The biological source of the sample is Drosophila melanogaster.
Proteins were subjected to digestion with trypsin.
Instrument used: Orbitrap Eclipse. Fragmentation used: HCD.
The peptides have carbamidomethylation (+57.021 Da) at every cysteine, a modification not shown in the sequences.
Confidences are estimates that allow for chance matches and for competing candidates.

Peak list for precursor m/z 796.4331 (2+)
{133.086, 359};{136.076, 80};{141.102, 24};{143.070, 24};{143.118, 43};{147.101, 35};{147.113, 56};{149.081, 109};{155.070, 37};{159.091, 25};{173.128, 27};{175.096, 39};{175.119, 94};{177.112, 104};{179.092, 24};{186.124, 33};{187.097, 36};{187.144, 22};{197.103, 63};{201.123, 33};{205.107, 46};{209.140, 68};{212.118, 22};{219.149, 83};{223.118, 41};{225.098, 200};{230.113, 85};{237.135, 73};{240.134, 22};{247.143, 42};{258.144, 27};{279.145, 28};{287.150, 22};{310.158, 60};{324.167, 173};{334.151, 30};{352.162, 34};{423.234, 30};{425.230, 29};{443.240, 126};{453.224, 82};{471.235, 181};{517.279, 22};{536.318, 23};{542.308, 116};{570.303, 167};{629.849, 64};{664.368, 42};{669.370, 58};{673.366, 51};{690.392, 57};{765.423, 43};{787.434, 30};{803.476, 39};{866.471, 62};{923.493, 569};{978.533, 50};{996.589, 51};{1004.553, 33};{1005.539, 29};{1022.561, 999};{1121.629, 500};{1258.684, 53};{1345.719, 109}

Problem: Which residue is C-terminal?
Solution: R (arginine).

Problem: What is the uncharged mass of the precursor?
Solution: Using (m/z − 1.00728) × 2, the mass is 1590.852 Da.

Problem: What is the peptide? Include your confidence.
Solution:
* FVSHVVGTTFQTIR (confidence 99%)

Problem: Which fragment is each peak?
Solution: 175.119 y(1); 197.103 internal-SH-CO; 209.140 internal-HV-CO; 219.149 a(2); 225.098 internal-SH; 230.113 internal-QT; 237.135 internal-HV; 240.134 internal-VGT-H2O; 247.143 b(2); 258.144 internal-VGT; 324.167 internal-VSH; 423.234 internal-VSHV; 425.230 y(7)-NH3²⁺; 443.240 a(4); 453.224 b(4)-H2O; 471.235 b(4); 542.308 a(5); 570.303 b(5); 629.849 y(11)²⁺; 669.370 b(6); 673.366 y(12)²⁺; 765.423 y(6); 866.471 y(7); 923.493 y(8); 1004.553 y(9)-H2O; 1005.539 y(9)-NH3; 1022.561 y(9); 1121.629 y(10); 1258.684 y(11); 1345.719 y(12)

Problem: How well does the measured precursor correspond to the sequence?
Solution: We calculate m/z 796.4332, so the error is -0.1 ppm.

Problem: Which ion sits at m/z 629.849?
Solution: The annotation at m/z 629.849 is y(11)²⁺, which stands for the last 11 residues (HVVGTTFQTIR), charge 2+.

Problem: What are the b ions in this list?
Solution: b2, b4, b5 and b6.